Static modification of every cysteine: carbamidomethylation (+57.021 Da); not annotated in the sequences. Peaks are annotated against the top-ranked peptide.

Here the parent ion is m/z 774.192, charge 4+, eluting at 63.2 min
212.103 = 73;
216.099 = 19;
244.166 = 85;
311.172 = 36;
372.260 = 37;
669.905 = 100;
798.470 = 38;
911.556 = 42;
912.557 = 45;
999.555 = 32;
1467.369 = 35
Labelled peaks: 244.166 (y(2)) | 311.172 (int PNV) | 372.260 (y(3)) | 798.470 (b(8)) | 911.556 (b(9)) | 912.557 (b(9) 13C)
Sequence: SSVSKVPLLLPNVSALESQIEM[+15.9949]GNIVKPK (0.60)
Neutral mass: 3092.739 Da

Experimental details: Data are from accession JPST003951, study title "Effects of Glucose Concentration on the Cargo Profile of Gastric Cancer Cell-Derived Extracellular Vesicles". The sample derives from Mus musculus. Conditions of this sample: strain: GAN-KP gastric cancer cells; material: extracellular vesicles from conditioned medium. Proteins were proteolysed with trypsin. The peptides were measured on Q Exactive.